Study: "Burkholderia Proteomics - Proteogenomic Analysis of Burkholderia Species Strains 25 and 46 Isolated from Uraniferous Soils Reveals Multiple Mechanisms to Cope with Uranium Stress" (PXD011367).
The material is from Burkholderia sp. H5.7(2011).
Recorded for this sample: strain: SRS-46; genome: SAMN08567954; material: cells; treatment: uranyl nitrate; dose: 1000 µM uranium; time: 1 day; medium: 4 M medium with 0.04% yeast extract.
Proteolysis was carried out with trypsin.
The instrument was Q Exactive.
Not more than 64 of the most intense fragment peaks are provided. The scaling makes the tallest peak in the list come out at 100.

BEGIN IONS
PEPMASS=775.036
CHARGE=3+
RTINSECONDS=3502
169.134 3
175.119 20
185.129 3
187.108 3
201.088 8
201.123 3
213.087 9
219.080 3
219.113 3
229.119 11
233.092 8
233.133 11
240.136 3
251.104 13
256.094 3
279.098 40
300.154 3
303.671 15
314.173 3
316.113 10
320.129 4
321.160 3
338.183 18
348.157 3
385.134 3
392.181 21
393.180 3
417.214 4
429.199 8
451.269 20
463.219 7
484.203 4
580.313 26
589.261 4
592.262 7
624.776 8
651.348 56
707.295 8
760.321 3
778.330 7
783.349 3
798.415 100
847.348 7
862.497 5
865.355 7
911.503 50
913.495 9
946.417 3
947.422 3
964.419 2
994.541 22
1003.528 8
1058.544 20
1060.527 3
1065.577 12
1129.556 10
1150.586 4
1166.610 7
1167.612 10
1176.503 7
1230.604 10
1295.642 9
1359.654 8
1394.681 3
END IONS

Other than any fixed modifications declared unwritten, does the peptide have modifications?
Yes. To be listed: oxidation on M13.

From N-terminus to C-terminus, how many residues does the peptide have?
Residue count: 20.

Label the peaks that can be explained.
y1 +R: 175.119
y2 +Y: 338.183
y3 +L: 451.269
y4 +E: 580.313
y5 +A: 651.348
y6 +F: 798.415
y7 +I: 911.503
y8 +M[Oxidation]: 1058.544
y9 +A: 1129.556
y10 +T: 1230.604
y11 +E: 1359.654
b2 +YD: 279.098
b3 +L: 392.181
b4 +A: 463.219
b5 +E: 592.262
b6 +D: 707.295
b7 +A: 778.330
b8 +S: 865.355
b9 +V: 964.419
y2-NH3: 321.160
y8-CH4SO: 994.541
y9-CH4SO: 1065.577
b7-H2O: 760.321
b8-H2O: 847.348
b9-H2O: 946.417
b11-H2O: 1176.503
a2: 251.104
LA internal: 185.129
SV internal: 187.108
AE internal: 201.088
DL-CO internal: 201.123
AM[Oxidation] internal: 219.080
FA internal: 219.113
DL internal: 229.119
DLA internal: 300.154
LAE internal: 314.173
AED internal: 316.113
TAM[Oxidation] internal: 320.129
FAE internal: 348.157
DLAE internal: 429.199
b9-H2O isotope: 947.422

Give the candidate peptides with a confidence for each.
YDLAEDASVETAM[Oxidation]IFAELYR (99%)

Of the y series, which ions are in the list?
y1, y2, y3, y4, y5, y6, y7, y8, y9, y10 and y11.

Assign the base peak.
For m/z 798.415, the assignment is y6: the last 6 residues (FAELYR), charge 1+.

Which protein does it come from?
Chemical-damaging agent resistance protein C (WT26_20700, A0A1B4PX01, Burkholderia cepacia), residues 143 to 162; the same sequence is also encoded elsewhere (other genes: 4).

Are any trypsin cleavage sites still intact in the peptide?
No.